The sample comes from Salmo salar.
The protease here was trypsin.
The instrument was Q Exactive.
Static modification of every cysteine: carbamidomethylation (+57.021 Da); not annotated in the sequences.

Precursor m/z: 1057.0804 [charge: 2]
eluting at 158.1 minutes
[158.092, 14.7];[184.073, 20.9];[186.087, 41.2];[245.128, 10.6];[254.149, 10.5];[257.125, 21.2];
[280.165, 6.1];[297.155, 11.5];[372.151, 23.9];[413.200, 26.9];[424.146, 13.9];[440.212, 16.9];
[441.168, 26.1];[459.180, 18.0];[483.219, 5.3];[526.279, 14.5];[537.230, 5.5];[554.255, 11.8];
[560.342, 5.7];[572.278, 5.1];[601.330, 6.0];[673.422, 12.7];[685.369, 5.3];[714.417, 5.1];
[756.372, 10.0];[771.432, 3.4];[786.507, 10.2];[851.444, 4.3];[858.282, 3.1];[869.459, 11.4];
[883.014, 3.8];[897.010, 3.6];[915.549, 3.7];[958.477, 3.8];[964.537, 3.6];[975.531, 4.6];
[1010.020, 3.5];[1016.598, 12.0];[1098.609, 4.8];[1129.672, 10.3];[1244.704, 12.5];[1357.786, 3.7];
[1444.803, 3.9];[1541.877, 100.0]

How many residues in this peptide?
The peptide is 20 residues long.

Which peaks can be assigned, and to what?
  560.342 y5
  673.422 y6 +L
  786.507 y7 +L
  915.549 y8 +E
  1016.598 y9 +T
  1129.672 y10 +I
  1244.704 y11 +D
  1357.786 y12 +I
  1444.803 y13 +S
  1541.877 y14 +P
  771.432 y14++
  964.537 y18++
  186.087 b2 +NA
  257.125 b3 +A
  372.151 b4 +D
  459.180 b5 +S
  572.278 b6 +I
  714.417 y13-NH3++
  441.168 b5-H2O
  554.255 b6-H2O
  158.092 a2
  413.200 int(DSIP)

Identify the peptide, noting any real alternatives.
NAADSIPSIDITELLNSVLK
Confidence in the match: very likely

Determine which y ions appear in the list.
y5, y6, y7, y8, y9, y10, y11, y12, y13, y14 and y18.

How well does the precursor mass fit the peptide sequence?
theoretical_mz=1057.0730; error=+7.0 ppm.

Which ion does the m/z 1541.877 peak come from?
m/z 1541.877 = y14; the last 14 residues (PSIDITELLNSVLK), charge 1+.